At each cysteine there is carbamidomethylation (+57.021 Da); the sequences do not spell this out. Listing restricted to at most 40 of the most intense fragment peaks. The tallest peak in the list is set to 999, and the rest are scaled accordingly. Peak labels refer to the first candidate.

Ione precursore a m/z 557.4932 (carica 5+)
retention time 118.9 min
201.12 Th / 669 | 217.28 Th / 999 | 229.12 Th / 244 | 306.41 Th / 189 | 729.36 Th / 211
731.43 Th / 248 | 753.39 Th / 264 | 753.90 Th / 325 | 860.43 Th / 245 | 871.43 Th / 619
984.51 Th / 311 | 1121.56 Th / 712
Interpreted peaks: 871.43 is y7, 984.51 is y8 +I, 1121.56 is y9 +H, 753.39 is y13++, 753.90 is y13++ iso1
Assignment: LTSFGAFIDLGGVDGLVHITELSHER (prob. 60%)
Neutral mass: 2782.430 Da

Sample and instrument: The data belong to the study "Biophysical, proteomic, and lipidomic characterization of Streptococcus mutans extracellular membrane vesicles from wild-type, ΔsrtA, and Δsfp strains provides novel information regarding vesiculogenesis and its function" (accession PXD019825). Species: Streptococcus mutans serotype C. Sample details: material: cytoplasmic membrane; medium: Terleckyj defined medium; genotype: srtA deletion. Digestion was done with trypsin. The instrument in this experiment was Q Exactive HF.